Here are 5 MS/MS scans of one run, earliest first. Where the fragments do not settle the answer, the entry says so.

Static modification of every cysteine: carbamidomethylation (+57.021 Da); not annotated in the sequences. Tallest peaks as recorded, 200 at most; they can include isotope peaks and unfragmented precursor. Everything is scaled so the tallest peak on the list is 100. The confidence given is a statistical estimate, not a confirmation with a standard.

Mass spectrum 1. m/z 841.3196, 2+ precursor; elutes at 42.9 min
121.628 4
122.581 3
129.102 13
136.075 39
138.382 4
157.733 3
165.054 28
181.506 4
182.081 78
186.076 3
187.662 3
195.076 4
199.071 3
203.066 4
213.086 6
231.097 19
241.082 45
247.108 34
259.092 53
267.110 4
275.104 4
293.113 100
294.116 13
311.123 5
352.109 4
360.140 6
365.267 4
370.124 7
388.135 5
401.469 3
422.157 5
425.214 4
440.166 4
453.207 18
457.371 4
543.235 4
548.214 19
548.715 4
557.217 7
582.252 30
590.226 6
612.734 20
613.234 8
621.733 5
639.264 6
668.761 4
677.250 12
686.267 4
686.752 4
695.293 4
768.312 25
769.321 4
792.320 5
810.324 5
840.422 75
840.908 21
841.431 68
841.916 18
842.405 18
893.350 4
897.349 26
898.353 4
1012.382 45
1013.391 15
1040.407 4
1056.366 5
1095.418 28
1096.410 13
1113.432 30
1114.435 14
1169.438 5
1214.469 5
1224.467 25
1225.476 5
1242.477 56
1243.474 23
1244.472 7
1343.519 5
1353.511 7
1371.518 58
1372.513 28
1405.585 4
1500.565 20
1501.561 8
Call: SDIHEGEEDTEEEY, probability 99%
Modified residues: none
Monoisotopic mass: 1680.6275 Da
Matched intensity: 71%
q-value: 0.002
Neutral mass: 1680.625 Da
Fragment ions:
136.08 → immonium Y
182.08 → y1+
203.07 → b2+
213.09 → TE-H2O internal
231.10 → TE internal
241.08 → EE-H2O internal
259.09 → EE internal
267.11 → HE internal
293.11 → y2-H2O+
294.12 → y2-H2O+ isotope
311.12 → y2+
360.14 → TEE internal
370.12 → EEE-H2O internal
388.14 → EEE internal
422.16 → y3-H2O+
425.21 → a4+
440.17 → y3+
453.21 → b4+
548.21 → b10-H2O++
548.72 → b10-H2O++ isotope
557.22 → b10++
582.25 → b5+
612.73 → b11-H2O++
613.23 → b11-H2O++ isotope
621.73 → b11++
639.26 → b6+
677.25 → b12-H2O++
686.27 → b12++
768.31 → b7+
769.32 → b7+ isotope
897.35 → b8+
898.35 → b8+ isotope
1012.38 → b9+
1013.39 → b9+ isotope
1095.42 → b10-H2O+
1113.43 → b10+
1114.44 → b10+ isotope
1224.47 → b11-H2O+
1225.48 → b11-H2O+ isotope
1242.48 → b11+
1243.47 → b11+ isotope
1244.47 → b11+ 2nd isotope
1343.52 → a12+
1353.51 → b12-H2O+
1371.52 → b12+
1372.51 → b12+ isotope
1500.57 → b13+
1501.56 → b13+ isotope

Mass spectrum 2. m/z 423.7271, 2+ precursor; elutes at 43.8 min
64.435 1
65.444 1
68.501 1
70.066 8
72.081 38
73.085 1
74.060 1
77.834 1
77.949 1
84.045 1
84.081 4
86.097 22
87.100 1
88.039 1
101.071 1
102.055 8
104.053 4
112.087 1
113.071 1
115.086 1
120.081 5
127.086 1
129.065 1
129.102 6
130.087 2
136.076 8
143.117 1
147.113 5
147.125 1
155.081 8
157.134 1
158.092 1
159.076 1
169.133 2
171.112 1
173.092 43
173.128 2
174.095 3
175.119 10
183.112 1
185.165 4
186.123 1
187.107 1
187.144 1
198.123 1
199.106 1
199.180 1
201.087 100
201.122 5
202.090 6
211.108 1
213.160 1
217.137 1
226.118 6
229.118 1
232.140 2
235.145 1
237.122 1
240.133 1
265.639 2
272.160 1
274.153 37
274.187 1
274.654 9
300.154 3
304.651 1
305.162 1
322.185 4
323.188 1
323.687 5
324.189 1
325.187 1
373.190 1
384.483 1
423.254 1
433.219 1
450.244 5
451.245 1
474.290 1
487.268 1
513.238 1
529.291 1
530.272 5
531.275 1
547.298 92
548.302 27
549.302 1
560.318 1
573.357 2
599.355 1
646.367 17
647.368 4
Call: AEVPQFR, probability 75%
Neutral mass: 845.440 Da
Fragment ions:
70.07 → immonium P
72.08 → immonium V
73.09 → immonium V isotope
84.05 → immonium E-H2O
101.07 → immonium Q
102.06 → immonium E
112.09 → immonium R-NH3
120.08 → immonium F
158.09 → y1-NH3+
173.09 → a2+
174.10 → a2+ isotope
175.12 → y1+
198.12 → PQ-CO internal
201.09 → b2+
201.12 → EV-CO internal
202.09 → b2+ isotope
211.11 → EV-H2O internal
226.12 → PQ internal
229.12 → EV internal
265.64 → y4-NH3++
272.16 → a3+
274.15 → y4++
274.65 → y4++ isotope
300.15 → b3+
305.16 → y2-NH3+
322.19 → y2+
323.19 → y2+ isotope
323.69 → y5++
324.19 → y5++ isotope
325.19 → VPQ internal
373.19 → PQF internal
433.22 → y3-NH3+
450.24 → y3+
451.25 → y3+ isotope
529.29 → y4-H2O+
530.27 → y4-NH3+
531.28 → y4-NH3+ isotope
547.30 → y4+
548.30 → y4+ isotope
549.30 → y4+ 2nd isotope
646.37 → y5+
647.37 → y5+ isotope

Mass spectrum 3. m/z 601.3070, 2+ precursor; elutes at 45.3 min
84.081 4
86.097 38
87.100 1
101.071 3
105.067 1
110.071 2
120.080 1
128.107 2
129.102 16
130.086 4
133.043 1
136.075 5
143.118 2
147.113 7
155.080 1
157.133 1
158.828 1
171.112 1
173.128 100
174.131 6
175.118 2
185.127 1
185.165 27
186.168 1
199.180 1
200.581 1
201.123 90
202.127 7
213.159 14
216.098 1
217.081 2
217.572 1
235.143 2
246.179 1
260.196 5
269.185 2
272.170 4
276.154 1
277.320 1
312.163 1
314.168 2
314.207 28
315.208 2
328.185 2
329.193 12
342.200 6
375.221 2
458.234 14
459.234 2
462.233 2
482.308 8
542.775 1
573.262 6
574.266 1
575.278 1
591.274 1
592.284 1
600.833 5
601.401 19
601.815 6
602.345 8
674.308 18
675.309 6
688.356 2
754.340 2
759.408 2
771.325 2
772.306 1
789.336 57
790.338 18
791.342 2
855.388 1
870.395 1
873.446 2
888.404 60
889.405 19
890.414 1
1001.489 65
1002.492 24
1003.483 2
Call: none found
Neutral mass: 1200.599 Da

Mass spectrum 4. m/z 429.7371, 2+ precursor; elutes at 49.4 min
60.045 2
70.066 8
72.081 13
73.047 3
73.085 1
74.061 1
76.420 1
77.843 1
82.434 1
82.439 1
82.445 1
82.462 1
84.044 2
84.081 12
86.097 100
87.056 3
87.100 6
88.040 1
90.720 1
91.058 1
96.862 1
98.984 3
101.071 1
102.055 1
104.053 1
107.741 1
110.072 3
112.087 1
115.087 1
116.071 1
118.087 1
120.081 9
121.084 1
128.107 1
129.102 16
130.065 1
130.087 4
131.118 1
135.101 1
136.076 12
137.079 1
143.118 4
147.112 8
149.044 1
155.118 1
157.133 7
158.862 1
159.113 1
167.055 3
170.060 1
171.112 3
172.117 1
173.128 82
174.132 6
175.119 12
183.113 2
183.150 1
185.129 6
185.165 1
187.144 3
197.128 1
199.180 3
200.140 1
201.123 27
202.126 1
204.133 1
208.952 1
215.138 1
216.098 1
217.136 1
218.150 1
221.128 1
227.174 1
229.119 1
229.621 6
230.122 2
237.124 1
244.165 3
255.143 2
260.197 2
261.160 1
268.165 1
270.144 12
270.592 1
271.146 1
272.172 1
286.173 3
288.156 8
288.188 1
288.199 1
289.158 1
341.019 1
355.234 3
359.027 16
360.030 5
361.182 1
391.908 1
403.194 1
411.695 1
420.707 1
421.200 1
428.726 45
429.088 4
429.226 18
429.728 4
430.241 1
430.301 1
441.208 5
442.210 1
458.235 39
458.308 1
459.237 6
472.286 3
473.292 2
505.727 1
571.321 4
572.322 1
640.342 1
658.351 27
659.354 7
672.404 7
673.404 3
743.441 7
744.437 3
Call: SLSLPGER, probability 75%
Neutral mass: 857.460 Da
Fragment ions:
60.05 → a1+
70.07 → immonium P
84.04 → immonium E-H2O
86.10 → immonium L/I
87.10 → immonium L/I isotope
102.06 → immonium E
112.09 → immonium R-NH3
173.13 → a2+
174.13 → a2+ isotope
175.12 → y1+
183.11 → b2-H2O+
201.12 → b2+
202.13 → b2+ isotope
229.62 → y4++
230.12 → y4++ isotope
268.17 → LPG internal
270.14 → b3-H2O+
271.15 → b3-H2O+ isotope
288.16 → b3+
289.16 → b3+ isotope
361.18 → y3+
441.21 → y4-NH3+
442.21 → y4-NH3+ isotope
458.24 → y4+
459.24 → y4+ isotope
571.32 → y5+
572.32 → y5+ isotope
640.34 → y6-H2O+
658.35 → y6+
659.35 → y6+ isotope

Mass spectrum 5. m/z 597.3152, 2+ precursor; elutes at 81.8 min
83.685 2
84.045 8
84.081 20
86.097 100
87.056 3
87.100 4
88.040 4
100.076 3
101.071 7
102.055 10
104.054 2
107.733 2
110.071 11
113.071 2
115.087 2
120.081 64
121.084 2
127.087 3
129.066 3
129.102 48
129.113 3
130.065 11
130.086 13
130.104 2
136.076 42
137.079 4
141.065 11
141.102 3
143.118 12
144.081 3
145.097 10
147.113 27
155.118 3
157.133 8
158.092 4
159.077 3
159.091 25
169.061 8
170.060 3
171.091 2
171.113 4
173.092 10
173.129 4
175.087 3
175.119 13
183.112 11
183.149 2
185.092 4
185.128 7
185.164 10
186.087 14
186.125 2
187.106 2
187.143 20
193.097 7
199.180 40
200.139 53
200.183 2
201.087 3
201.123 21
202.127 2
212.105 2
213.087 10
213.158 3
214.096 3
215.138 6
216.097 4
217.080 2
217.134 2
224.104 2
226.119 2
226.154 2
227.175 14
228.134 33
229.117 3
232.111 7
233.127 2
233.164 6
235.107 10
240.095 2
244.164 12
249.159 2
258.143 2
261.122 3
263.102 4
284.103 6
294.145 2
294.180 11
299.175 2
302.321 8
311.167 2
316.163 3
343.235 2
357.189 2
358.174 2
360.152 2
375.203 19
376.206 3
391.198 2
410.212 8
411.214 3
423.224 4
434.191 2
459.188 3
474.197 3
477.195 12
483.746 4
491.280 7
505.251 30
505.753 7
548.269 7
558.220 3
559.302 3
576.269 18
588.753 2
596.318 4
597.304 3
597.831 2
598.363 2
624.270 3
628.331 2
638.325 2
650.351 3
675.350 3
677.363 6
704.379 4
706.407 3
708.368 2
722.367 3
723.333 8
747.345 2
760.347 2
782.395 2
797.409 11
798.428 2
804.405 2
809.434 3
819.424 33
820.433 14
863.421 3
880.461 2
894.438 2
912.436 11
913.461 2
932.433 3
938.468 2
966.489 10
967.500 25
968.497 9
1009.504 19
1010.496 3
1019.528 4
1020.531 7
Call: NLFPYSEVPK, probability 85%
Modified residues: none
Monoisotopic mass: 1192.6128 Da
Matched intensity: 44%
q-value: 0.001
Neutral mass: 1192.616 Da
Fragment ions:
84.05 → immonium E-H2O
84.08 → immonium K-NH3
86.10 → immonium L/I
87.06 → a1+
87.10 → immonium L/I isotope
102.06 → immonium E
120.08 → immonium F
121.08 → immonium F isotope
129.10 → y1-H2O+
130.09 → y1-NH3+
136.08 → immonium Y
137.08 → immonium Y isotope
147.11 → y1+
200.14 → a2+
226.15 → y2-H2O+
228.13 → b2+
244.16 → y2+
343.24 → y3+
357.19 → b3-H2O+
358.17 → b3-NH3+
375.20 → b3+
376.21 → b3+ isotope
410.21 → y7++
477.20 → PYSE internal
483.75 → y8++
559.30 → y5+
722.37 → y6+
819.42 → y7+
820.43 → y7+ isotope
932.43 → b8-H2O+
966.49 → y8+

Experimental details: Proteolysis: trypsin.